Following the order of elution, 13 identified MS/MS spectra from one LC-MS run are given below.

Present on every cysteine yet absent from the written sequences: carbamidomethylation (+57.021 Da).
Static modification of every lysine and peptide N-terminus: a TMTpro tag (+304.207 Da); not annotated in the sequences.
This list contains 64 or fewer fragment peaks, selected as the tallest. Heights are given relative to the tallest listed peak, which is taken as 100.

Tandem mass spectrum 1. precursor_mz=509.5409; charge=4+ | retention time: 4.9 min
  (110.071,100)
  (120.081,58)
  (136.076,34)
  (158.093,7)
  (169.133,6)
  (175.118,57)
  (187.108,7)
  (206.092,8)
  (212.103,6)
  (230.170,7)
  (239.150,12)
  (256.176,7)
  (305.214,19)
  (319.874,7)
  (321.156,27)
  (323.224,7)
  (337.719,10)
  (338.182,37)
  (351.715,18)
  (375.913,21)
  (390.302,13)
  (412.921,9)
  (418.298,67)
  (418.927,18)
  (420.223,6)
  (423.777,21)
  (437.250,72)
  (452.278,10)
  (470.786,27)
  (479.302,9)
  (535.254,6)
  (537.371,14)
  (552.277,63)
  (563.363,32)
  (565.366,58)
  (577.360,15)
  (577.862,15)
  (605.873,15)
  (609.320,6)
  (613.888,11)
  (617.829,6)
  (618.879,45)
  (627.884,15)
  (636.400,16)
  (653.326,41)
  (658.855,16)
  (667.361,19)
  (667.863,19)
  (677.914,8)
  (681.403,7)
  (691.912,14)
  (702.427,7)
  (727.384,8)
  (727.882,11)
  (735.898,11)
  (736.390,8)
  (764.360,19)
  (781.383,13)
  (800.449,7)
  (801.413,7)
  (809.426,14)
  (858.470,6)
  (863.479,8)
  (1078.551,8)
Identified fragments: y1 at 175.118 | y2 at 338.182 | y3 at 437.250 | y4 at 552.277 | y5 at 653.326 | y6 at 781.383 | y9 at 1078.551 | y10++ at 617.829 | y11++ at 667.361 | y12++ at 735.898 | y13++ at 809.426 | b1 at 418.298 | b2 at 565.366 | b3 at 702.427 | b3++ at 351.715 | b5++ at 479.302 | b5+++ at 319.874 | b7++ at 577.360 | b8++ at 627.884 | b8+++ at 418.927 | b9++ at 691.912 | y1-NH3 at 158.093 | y2-NH3 at 321.156 | y3-NH3 at 420.223 | y4-NH3 at 535.254 | y6-NH3 at 764.360 | y10-NH3++ at 609.320 | y11-NH3++ at 658.855 | y12-NH3++ at 727.384 | b5-NH3++ at 470.786 | b8-H2O++ at 618.879 | a1 at 390.302 | a2 at 537.371 | internal-VR at 256.176 | imm H at 110.071 | imm F at 120.081 | imm Y at 136.076 | tag ion at 305.214 | b7++ 13C at 577.862 | y11++ 13C at 667.863 | y12-NH3++ 13C at 727.882
Likeliest peptide: LFHVRPVTQTDVYR
Confidence: secure, 99%

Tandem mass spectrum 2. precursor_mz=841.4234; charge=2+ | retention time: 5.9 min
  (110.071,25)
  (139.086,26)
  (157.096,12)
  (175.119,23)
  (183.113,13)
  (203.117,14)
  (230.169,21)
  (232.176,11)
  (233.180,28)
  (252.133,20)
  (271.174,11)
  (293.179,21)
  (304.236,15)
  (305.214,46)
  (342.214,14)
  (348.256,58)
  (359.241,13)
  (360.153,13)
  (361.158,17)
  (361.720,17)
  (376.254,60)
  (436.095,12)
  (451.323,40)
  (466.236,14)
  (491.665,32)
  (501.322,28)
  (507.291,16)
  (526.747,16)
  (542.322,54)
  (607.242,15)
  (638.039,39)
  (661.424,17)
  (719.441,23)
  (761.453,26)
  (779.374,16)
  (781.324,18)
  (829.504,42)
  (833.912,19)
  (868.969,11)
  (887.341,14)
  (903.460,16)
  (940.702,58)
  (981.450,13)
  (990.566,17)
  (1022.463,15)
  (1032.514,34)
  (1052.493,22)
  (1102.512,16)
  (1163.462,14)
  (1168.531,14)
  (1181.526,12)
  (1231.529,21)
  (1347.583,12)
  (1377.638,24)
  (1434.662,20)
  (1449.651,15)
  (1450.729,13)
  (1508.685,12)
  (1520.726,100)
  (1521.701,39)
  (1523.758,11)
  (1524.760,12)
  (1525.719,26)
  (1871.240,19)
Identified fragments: y1 at 175.119 | y3 at 359.241 | y10 at 1032.514 | b4 at 779.374 | b6 at 981.450 | b7 at 1052.493 | b8 at 1181.526 | y2-NH3 at 271.174 | y3-NH3 at 342.214 | tag ion at 305.214
Likeliest peptide: SEEEMAAEAAALR
Confidence: probable, 90%

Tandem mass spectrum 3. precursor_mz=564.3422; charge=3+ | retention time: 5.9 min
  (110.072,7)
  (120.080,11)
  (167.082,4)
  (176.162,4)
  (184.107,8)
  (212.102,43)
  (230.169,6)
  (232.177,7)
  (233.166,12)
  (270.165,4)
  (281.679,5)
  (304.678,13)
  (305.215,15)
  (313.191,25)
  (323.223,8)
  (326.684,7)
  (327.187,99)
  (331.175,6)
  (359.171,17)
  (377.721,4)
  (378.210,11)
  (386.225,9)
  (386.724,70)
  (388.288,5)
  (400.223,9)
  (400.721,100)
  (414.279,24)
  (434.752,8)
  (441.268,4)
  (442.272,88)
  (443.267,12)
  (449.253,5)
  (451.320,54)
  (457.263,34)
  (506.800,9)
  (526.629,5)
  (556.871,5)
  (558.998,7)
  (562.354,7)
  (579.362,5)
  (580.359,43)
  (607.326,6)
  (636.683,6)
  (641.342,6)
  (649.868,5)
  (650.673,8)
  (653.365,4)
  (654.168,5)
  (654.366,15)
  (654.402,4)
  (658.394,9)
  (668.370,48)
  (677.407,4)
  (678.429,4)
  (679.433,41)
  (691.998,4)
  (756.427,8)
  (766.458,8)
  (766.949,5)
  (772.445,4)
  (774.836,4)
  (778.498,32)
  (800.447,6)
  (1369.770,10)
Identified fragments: y1 at 451.320 | y2 at 580.359 | y3 at 679.433 | y4 at 778.498 | b1 at 442.272 | b2++ at 270.165 | b3 at 653.365 | b3++ at 327.187 | b4 at 800.447 | b4++ at 400.721 | b5++ at 457.263 | b6++ at 506.800 | y2-H2O at 562.354 | y2-H2O++ at 281.679 | a1 at 414.279 | a4 at 772.445 | internal-PN-CO at 184.107 | internal-PN at 212.102 | internal-PNF at 359.171 | internal-LVVE at 441.268 | imm H at 110.072 | imm F at 120.080 | tag ion at 305.215
Likeliest peptide: HPNFLVVEK
Confidence: secure, 99%

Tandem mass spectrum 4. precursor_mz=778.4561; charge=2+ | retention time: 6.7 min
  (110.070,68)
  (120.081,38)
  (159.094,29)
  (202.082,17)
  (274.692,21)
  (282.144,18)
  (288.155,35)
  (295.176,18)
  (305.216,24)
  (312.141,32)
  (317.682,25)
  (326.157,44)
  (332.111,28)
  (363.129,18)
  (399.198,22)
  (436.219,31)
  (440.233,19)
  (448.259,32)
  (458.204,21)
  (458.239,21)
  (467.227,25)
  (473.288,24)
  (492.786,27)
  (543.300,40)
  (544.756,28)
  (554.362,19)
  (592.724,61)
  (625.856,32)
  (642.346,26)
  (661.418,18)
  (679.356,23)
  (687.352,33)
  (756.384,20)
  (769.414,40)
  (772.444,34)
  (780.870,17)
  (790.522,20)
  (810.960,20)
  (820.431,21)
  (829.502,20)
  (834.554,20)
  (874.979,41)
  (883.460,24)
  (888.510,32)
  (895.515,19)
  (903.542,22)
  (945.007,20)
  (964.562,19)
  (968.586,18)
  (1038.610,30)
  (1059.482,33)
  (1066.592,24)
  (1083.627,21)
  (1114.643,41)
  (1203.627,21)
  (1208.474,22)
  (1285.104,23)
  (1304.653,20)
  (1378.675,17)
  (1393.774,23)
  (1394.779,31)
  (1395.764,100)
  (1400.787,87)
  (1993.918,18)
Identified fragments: y4 at 473.288 | y11 at 1114.643 | b4 at 687.352 | b7++ at 492.786 | b8 at 1083.627 | b6-H2O at 895.515 | b6-H2O++ at 448.259 | b10-H2O++ at 625.856 | imm H at 110.070 | tag ion at 305.216
Likeliest peptide: HMGGILAVANIR
Confidence: probable, 90%

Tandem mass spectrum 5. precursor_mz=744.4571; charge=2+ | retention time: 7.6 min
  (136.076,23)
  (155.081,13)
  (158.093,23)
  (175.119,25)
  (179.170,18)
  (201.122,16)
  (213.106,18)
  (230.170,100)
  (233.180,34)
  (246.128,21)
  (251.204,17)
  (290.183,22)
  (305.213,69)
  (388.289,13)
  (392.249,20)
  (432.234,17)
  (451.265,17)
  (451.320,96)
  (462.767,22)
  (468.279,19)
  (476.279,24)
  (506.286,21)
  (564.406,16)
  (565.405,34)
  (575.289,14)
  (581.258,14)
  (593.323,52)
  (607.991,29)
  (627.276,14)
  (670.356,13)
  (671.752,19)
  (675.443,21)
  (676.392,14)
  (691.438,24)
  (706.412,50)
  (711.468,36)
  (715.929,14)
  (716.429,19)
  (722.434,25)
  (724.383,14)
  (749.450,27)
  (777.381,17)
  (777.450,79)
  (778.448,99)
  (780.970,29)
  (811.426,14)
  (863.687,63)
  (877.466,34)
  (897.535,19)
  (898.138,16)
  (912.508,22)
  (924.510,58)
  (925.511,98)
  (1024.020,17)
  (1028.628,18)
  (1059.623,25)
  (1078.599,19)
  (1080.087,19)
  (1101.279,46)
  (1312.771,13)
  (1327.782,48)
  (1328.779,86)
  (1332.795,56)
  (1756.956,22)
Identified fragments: y1 at 451.320 | y2 at 564.406 | y3 at 711.468 | b1 at 392.249 | b2 at 506.286 | b3 at 593.323 | b4 at 706.412 | b5 at 777.450 | b6 at 924.510 | a5 at 749.450 | tag ion at 305.213
Likeliest peptide: SNSLAFIK
Confidence: secure, 99%

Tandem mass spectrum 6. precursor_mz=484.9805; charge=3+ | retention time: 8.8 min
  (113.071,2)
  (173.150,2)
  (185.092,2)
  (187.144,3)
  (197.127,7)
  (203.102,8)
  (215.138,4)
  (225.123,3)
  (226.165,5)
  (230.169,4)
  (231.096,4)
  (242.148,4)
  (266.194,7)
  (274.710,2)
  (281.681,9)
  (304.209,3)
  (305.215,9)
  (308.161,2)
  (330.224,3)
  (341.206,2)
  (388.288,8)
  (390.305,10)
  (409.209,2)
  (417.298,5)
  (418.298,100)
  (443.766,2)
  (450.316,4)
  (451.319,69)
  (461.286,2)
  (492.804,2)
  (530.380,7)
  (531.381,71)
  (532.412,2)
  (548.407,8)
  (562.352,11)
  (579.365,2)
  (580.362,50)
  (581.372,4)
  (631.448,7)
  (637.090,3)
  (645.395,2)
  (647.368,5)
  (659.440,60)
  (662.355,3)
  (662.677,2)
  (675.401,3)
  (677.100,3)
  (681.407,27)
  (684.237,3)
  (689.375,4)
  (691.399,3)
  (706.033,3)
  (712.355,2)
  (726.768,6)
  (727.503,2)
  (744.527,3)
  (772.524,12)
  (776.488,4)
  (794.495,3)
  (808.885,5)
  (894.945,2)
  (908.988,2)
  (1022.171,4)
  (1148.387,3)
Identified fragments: y1 at 451.319 | y1++ at 226.165 | y2 at 580.362 | y3 at 681.407 | y3++ at 341.206 | y4 at 794.495 | b1 at 418.298 | b2 at 531.381 | b3 at 659.440 | b4 at 772.524 | y2-H2O at 562.352 | y2-H2O++ at 281.681 | y4-H2O at 776.488 | a1 at 390.305 | a3 at 631.448 | a4 at 744.527 | internal-LT-CO at 187.144 | internal-LT-H2O at 197.127 | internal-TE-CO at 203.102 | internal-LT at 215.138 | internal-TE at 231.096 | internal-LQ at 242.148 | tag ion at 305.215
Likeliest peptide: LLQLTEK
Confidence: probable, 95%

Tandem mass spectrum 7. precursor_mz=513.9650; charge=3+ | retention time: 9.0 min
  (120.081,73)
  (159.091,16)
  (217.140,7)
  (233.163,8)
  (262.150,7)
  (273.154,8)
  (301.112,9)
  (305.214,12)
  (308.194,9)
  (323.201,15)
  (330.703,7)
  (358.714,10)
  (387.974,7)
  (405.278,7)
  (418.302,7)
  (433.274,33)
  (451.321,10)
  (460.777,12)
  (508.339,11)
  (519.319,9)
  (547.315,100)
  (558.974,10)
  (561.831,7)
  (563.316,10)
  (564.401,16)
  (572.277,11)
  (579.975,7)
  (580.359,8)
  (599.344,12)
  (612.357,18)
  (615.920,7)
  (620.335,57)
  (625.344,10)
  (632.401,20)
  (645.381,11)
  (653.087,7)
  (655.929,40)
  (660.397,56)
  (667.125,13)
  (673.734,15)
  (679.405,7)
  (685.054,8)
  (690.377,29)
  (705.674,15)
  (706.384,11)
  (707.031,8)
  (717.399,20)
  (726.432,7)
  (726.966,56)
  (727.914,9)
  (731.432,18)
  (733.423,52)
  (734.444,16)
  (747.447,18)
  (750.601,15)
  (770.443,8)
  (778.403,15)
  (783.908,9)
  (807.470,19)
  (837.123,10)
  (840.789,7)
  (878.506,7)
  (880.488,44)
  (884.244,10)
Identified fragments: y2 at 262.150 | y5 at 563.316 | y6 at 620.335 | y7 at 733.423 | y8 at 880.488 | b1 at 433.274 | b2 at 547.315 | b3 at 660.397 | b4 at 807.470 | y5-H2O++ at 273.154 | a1 at 405.278 | a2 at 519.319 | a3 at 632.401 | parent++ at 770.443 | imm F at 120.081 | tag ion at 305.214
Likeliest peptide: QNLFLGSLTSR
Confidence: secure, 99%

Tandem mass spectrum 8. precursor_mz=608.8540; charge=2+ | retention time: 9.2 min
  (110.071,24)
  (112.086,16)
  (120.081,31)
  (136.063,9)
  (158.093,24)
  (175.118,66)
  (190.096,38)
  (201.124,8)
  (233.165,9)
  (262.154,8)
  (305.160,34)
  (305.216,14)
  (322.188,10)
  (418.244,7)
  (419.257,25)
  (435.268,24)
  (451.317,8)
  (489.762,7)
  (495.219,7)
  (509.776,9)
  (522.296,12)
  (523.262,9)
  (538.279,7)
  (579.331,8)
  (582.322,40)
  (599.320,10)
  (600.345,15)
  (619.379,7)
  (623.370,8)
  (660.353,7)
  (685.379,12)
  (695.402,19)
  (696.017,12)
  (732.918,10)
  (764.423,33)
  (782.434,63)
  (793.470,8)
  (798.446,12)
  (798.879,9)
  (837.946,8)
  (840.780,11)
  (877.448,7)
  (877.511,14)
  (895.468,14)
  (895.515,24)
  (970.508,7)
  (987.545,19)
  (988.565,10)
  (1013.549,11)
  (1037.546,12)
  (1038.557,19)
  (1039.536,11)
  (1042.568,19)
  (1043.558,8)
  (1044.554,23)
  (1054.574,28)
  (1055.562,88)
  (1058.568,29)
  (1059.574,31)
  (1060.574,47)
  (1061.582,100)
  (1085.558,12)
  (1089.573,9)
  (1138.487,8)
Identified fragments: y1 at 175.118 | y2 at 322.188 | y3 at 435.268 | y4 at 522.296 | y6 at 798.446 | b1 at 419.257 | b2 at 582.322 | b3 at 695.402 | b4 at 782.434 | b5 at 895.515 | y1-NH3 at 158.093 | y2-NH3 at 305.160 | y3-NH3 at 418.244 | b4-H2O at 764.423 | b5-H2O at 877.511 | parent-NH3++ at 600.345 | imm R-NH3 at 112.086 | imm F at 120.081 | tag ion at 305.216
Likeliest peptide: NYLSIFR
Confidence: secure, 99%

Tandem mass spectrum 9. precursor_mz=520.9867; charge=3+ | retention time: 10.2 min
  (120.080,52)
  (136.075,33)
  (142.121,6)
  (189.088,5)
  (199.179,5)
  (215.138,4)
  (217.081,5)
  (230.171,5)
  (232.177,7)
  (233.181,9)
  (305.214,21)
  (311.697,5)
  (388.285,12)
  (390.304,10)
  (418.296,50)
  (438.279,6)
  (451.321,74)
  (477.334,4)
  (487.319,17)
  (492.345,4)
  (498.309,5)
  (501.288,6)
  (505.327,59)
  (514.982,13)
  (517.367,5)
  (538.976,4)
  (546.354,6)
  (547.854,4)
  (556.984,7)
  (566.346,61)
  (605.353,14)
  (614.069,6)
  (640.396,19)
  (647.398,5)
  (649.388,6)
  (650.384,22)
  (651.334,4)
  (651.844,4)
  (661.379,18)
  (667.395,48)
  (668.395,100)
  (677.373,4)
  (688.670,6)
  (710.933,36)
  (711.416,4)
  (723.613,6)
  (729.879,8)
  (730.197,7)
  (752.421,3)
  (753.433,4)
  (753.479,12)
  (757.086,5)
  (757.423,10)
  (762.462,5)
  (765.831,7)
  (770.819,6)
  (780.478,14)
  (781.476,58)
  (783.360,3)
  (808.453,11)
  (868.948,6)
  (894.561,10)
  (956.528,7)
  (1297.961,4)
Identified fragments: y1 at 451.321 | y2 at 566.346 | y3 at 667.395 | y4 at 780.478 | b1 at 418.296 | b2 at 505.327 | b3 at 668.395 | b4 at 781.476 | b5 at 894.561 | y3-H2O at 649.388 | y4-H2O at 762.462 | y5-H2O++ at 438.279 | b2-H2O at 487.319 | b3-H2O at 650.384 | a1 at 390.304 | a2 at 477.334 | a3 at 640.396 | a4 at 753.479 | parent-H2O+++ at 514.982 | internal-TD-CO at 189.088 | internal-LT at 215.138 | internal-TD at 217.081 | imm Y at 136.075 | tag ion at 305.214
Likeliest peptide: ISYLLTDK
Confidence: secure, 99%

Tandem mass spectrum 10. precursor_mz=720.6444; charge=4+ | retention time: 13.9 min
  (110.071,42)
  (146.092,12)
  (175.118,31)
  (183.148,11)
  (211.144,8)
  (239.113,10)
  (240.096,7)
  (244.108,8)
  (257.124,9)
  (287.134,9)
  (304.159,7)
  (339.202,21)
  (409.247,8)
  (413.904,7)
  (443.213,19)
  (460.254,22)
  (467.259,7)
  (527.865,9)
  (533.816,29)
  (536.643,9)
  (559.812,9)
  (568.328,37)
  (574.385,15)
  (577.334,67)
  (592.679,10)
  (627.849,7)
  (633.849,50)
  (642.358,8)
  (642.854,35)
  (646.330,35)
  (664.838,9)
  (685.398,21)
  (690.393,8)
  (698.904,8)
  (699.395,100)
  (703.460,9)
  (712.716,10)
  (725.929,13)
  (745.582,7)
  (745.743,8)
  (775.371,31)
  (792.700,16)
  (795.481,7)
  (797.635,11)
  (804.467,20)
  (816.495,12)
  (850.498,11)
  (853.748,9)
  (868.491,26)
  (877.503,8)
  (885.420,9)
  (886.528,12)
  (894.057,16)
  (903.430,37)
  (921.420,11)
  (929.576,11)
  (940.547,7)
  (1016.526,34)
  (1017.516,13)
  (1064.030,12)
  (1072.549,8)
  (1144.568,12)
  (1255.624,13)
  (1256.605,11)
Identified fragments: y1 at 175.118 | y2 at 304.159 | y4 at 460.254 | y5 at 646.330 | y6 at 775.371 | y7 at 903.430 | y8 at 1016.526 | y9 at 1144.568 | b3 at 574.385 | b5 at 816.495 | b6 at 929.576 | b7++ at 533.816 | b8++ at 577.334 | b9++ at 642.854 | b10++ at 699.395 | b12++ at 804.467 | b13++ at 868.491 | y2-NH3 at 287.134 | y7-H2O at 885.420 | y7-H2O++ at 443.213 | b8-H2O++ at 568.328 | b9-H2O++ at 633.849 | b10-H2O++ at 690.393 | internal-LP-CO at 183.148 | internal-LP at 211.144 | internal-WG at 244.108 | internal-QQ at 257.124 | internal-PIQ at 339.202 | internal-PIQQ at 467.259 | imm H at 110.071
Likeliest peptide: GIVQNLHSMLPIQQLQEWGVER
Confidence: secure, 99%

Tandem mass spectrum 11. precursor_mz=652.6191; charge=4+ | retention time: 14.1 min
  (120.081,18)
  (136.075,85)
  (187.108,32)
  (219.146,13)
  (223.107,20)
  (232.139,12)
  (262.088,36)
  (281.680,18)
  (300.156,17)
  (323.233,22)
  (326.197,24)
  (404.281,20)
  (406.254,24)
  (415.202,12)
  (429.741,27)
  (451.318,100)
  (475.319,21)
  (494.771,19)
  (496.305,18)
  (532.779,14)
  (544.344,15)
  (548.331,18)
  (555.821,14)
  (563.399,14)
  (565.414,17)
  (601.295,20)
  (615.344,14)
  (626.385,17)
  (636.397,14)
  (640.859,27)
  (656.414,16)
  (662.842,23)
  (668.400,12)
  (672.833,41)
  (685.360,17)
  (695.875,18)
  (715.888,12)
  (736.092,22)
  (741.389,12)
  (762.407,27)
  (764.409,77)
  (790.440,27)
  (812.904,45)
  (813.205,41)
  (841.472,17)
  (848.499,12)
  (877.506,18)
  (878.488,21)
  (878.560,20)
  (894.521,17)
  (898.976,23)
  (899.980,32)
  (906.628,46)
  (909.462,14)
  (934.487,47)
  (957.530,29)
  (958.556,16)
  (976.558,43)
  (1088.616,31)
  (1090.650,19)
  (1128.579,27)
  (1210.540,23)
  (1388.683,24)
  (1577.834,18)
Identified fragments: y1 at 451.318 | b1 at 404.281 | b2 at 475.319 | b5 at 764.409 | b7 at 976.558 | b3-H2O at 544.344 | b7-H2O at 958.556 | imm Y at 136.075
Likeliest peptide: VASSDLVNM(ox)GISVVSYTLK
Confidence: probable, 90%

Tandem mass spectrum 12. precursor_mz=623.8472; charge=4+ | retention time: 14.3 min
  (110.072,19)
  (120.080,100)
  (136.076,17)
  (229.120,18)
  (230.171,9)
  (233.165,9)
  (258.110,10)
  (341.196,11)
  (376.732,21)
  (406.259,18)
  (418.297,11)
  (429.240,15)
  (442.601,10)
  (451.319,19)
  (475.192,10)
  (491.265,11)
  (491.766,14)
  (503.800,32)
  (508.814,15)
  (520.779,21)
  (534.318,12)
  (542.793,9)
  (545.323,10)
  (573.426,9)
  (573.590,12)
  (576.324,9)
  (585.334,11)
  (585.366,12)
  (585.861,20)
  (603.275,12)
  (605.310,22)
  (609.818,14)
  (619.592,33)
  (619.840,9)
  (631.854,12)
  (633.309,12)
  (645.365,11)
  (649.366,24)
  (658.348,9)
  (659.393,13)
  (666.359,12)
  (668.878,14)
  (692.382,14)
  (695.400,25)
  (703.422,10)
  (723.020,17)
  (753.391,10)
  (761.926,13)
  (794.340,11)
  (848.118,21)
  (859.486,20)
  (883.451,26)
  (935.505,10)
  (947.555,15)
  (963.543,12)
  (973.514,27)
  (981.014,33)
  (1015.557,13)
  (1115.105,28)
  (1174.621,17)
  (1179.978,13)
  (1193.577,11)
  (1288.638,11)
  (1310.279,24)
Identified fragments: y1 at 451.319 | y6++ at 503.800 | y7++ at 585.334 | b1 at 406.259 | b2 at 534.318 | b5 at 883.451 | y7-H2O++ at 576.324 | b8-NH3 at 1193.577 | parent-NH3++++ at 619.592 | imm H at 110.072 | imm F at 120.080 | imm Y at 136.076 | parent-NH3++++ 13C at 619.840
Likeliest peptide: TQFSDVLDLYLGTHFK
Confidence: probable, 90%

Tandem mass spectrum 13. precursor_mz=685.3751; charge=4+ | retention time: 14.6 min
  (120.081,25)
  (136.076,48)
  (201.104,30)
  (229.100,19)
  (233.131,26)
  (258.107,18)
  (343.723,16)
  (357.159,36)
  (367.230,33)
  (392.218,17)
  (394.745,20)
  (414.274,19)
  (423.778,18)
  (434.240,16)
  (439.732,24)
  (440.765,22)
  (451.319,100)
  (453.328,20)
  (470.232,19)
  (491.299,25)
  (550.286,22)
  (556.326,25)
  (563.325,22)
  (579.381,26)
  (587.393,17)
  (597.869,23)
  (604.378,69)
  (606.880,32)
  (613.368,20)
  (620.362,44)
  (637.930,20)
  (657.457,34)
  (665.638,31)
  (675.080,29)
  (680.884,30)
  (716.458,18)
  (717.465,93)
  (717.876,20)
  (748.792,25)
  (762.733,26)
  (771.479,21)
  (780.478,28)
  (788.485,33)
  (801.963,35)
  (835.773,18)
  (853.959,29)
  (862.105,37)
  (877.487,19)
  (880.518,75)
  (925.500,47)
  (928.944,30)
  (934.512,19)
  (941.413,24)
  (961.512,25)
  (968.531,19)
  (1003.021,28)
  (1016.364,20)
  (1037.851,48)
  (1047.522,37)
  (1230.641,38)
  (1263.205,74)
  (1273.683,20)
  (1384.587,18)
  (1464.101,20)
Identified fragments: y1 at 451.319 | y2 at 579.381 | y4++ at 367.230 | b1 at 491.299 | b2 at 604.378 | b3 at 717.465 | b4 at 880.518 | y16-NH3++ at 1003.021 | parent-H2O++++ at 680.884 | internal-PMQ at 357.159 | imm Y at 136.076
Likeliest peptide: WLLYPMQVELEGGQGPGQK
Confidence: probable, 90%

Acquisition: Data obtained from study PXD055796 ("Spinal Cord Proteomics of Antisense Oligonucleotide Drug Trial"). Organism: Homo sapiens. Conditions of this sample: run type: fraction series; material: spinal cord tissue; extract: high-pH reversed-phase peptide fraction; fraction: 23. Protease used: trypsin. Spectra were recorded on Orbitrap Astral using HCD fragmentation.